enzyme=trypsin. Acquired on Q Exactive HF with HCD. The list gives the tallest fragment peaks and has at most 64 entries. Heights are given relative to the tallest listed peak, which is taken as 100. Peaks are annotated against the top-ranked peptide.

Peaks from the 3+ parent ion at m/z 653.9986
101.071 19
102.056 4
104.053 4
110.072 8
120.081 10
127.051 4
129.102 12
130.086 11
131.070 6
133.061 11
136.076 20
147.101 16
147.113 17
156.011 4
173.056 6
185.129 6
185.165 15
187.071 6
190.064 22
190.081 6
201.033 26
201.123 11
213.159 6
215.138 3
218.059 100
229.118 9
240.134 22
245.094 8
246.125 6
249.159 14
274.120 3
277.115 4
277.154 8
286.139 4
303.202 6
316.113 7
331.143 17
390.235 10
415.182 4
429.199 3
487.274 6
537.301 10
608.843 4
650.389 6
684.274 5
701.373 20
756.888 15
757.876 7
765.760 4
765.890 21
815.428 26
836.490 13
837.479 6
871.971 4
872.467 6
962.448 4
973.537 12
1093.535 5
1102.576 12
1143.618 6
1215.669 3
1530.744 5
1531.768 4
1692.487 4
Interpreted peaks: {"y1": 147.113, "y3": 303.202, "y4": 390.235, "y5": 537.301, "y6": 650.389, "y8": 836.490, "y9": 973.537, "y9++": 487.274, "y10": 1102.576, "y11": 1215.669, "y13++": 701.373, "y14++": 765.890, "y15++": 815.428, "y16++": 871.971, "b2": 218.059, "b3": 331.143, "y1-H2O": 129.102, "y1-NH3": 130.086, "y14-H2O++": 756.888, "a2": 190.064, "int(IV-CO)": 185.165, "int(EG)": 187.071, "int(VE-CO)": 201.123, "int(IV)": 213.159, "int(VE)": 229.118, "int(C[Carbamidomethyl]I-CO)": 246.125, "int(C[Carbamidomethyl]I)": 274.120, "int(VEG)": 286.139, "int(EGE)": 316.113, "int(VEGE)": 415.182, "int(EGEI)": 429.199, "E immonium": 102.056, "H immonium": 110.072, "F immonium": 120.081, "y16++ 13C": 872.467}
Matches:
1. GC[Carbamidomethyl]IVEGEIEHSVIFSGVK 99%
PTMs: carbamidomethylation on C2
Elemental formula: C86H138N22O28S
Precursor error: -1.6 ppm
Bond coverage: 13 of 17
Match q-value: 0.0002
Measured neutral mass: 1958.974 Da
Residues the ladder does not order: G1-C2, G6-E7, S11-V12, G16-V17